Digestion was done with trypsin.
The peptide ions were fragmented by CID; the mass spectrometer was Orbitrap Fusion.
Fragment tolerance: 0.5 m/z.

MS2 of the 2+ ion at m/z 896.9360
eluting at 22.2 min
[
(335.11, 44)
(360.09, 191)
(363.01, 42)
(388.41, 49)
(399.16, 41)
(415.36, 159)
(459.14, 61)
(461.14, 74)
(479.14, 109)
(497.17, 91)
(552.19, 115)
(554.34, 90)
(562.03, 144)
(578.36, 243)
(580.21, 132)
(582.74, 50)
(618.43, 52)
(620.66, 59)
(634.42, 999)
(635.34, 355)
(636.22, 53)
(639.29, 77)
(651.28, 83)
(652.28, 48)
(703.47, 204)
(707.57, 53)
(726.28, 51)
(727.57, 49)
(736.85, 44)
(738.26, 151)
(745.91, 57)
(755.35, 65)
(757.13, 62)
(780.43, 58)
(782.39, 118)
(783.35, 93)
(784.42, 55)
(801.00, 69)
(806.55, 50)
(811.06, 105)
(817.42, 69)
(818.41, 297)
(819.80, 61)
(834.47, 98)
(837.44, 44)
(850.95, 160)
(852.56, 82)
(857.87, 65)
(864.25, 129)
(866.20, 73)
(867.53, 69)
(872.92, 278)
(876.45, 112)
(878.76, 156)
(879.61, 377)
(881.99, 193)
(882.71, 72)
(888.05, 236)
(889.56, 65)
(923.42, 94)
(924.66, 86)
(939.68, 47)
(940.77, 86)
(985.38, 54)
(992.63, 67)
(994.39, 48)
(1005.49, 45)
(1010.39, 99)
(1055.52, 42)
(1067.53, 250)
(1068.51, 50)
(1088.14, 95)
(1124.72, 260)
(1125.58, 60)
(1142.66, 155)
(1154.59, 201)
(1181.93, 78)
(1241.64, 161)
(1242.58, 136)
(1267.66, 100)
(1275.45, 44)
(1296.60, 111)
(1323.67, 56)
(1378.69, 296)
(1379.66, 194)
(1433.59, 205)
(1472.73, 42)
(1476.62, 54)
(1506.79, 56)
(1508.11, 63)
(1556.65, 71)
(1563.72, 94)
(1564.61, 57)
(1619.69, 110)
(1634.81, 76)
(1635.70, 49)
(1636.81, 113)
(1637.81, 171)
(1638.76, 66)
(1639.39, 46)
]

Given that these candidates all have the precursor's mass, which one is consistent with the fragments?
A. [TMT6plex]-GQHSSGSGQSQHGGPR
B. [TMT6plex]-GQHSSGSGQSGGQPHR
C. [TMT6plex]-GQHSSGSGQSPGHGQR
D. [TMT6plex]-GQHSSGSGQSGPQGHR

(C)
Matching b and y ions: 18 for A, 17 for B, 24 for C and 19 for D.

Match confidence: 99%
Annotation:
634.42,y6-NH3
635.34,y6-NH3 13C
1378.69,y14
1124.72,b10-H2O
1067.53,y11
888.05,precursor-H2O++
1433.59,b13
1154.59,y12
1379.66,y14 13C
360.09,y3
1241.64,y13
415.36,b2
1142.66,b10
738.26,y7
1242.58,y13 13C
552.19,b3
1296.60,b12
1010.39,y10
923.42,y9
497.17,y4
554.34,y5
651.28,y6
852.56,b7-H2O
639.29,b4
992.63,y10-H2O
755.35,a6
1506.79,y15
726.28,b5
1068.51,y11 13C
1055.52,b9
1472.73,b14-H2O